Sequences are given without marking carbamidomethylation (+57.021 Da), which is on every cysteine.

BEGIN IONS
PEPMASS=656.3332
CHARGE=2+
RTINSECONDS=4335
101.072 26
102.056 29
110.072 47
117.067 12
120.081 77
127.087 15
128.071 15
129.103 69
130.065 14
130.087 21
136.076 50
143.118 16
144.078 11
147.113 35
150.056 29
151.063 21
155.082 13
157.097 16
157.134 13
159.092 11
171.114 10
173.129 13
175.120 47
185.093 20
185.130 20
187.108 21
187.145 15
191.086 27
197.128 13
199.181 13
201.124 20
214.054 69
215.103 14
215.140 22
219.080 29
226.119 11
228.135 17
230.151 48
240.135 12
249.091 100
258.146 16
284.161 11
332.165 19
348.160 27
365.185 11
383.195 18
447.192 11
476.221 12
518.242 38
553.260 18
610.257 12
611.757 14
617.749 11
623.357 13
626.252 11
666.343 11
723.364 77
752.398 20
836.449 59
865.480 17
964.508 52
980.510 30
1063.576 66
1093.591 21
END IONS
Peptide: TM(+15.99)VQLGICAFR - 0.99
Modified residues: oxidation on M2
Theoretical neutral mass: 1310.6475 Da
Intensity explained: 36%
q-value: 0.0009
Measured neutral mass: 1310.652 Da
Peak identities:
y1	175.120
y4	553.260
y5	666.343
y6	723.364
y7	836.449
y8	964.508
y9	1063.576
b2	249.091
b3	348.160
b4	476.221
b2-CH4SO	185.093
b3-CH4SO	284.161
imm Q	101.072
imm F	120.081
Probable co-eluting peptide: M(+15.99)ALDIEIATYR [z=2] - b2 219.080, b3 332.165, b4 447.192, y5 623.357, y6 752.398, y7 865.480, y8 980.510, y9 1093.591

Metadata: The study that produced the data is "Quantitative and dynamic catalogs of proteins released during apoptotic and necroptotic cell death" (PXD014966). The sample was sourced from Homo sapiens. Conditions of this sample: time: 7 h; method: label-free. The enzyme used for digestion was trypsin. Fragmentation used: HCD.